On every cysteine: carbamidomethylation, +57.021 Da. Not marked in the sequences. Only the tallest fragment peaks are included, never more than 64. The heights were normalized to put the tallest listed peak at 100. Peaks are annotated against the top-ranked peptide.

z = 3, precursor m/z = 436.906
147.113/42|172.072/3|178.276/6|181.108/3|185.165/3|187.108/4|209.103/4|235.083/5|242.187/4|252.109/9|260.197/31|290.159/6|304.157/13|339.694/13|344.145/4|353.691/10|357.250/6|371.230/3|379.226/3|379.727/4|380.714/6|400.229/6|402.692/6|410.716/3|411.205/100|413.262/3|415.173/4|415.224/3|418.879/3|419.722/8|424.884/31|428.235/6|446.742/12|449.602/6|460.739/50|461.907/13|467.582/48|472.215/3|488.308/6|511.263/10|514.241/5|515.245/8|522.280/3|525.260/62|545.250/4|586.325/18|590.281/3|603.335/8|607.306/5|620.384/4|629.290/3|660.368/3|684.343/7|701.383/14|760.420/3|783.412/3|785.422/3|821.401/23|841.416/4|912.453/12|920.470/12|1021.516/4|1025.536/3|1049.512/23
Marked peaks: 147.11 -> y1, 181.11 -> a2, 209.10 -> b2, 242.19 -> y2-H2O, 260.20 -> y2, 304.16 -> b5 2+, 344.15 -> internal-DVE, 353.69 -> b6 2+, 371.23 -> y3-H2O, 402.69 -> b7-NH3 2+, 411.21 -> b7 2+, 460.74 -> b8 2+, 488.31 -> y4, 525.26 -> b9 2+, 586.33 -> y10 2+, 590.28 -> b5-NH3, 603.34 -> y5, 607.31 -> b5, 821.40 -> b7, 920.47 -> b8, 1021.52 -> a9, 1049.51 -> b9
Candidate: HARNQVDVEIK, secure
Formula: C55H93N19O18 | Monoisotopic mass: 1307.6946 Da | Share of listed intensity explained: 59% | Bond coverage: 8 of 10 | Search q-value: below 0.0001 | Neutral mass: 1307.696 Da

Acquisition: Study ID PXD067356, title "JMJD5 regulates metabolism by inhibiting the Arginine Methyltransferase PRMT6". The study covers Homo sapiens and Mus musculus. Conditions of this sample: genotype: JMJD5 catalytically dead mutant. enzyme=trypsin. MS/MS on Orbitrap Fusion Lumos, fragmentation by HCD.